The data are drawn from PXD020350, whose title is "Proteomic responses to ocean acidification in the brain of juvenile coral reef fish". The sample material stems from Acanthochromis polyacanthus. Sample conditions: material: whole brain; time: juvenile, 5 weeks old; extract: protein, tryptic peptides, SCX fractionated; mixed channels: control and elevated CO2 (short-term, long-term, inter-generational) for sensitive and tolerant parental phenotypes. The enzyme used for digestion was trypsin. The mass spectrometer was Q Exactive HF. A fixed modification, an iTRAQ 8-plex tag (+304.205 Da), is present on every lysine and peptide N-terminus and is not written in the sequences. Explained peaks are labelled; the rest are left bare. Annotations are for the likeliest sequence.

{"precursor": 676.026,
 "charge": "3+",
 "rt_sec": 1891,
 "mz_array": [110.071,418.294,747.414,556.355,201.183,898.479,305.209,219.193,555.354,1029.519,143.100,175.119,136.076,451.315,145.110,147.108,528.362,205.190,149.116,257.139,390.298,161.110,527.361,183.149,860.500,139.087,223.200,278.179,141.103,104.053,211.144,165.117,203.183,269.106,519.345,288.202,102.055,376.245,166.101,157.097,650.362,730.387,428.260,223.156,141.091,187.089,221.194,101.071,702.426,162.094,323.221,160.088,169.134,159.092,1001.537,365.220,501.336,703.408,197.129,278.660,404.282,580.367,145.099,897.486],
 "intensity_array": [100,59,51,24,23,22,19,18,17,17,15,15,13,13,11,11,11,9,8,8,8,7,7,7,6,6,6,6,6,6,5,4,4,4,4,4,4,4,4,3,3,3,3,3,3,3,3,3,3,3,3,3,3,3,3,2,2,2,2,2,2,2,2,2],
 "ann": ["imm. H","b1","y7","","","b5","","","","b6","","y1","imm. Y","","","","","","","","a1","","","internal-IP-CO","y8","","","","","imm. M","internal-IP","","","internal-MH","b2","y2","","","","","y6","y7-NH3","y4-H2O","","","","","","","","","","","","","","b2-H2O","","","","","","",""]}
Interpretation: ITYTDMHIPGFGTIR
Confidence: 99%
Alternatives: none
Modifications: only the fixed ones | Molecular formula: C85[13C]7H144N23[15N]O25S | Monoisotopic mass: 2025.0660 Da | Bond coverage: 9 of 14 | From protein: Interleukin enhancer binding factor 3a (A0A3Q1FD60)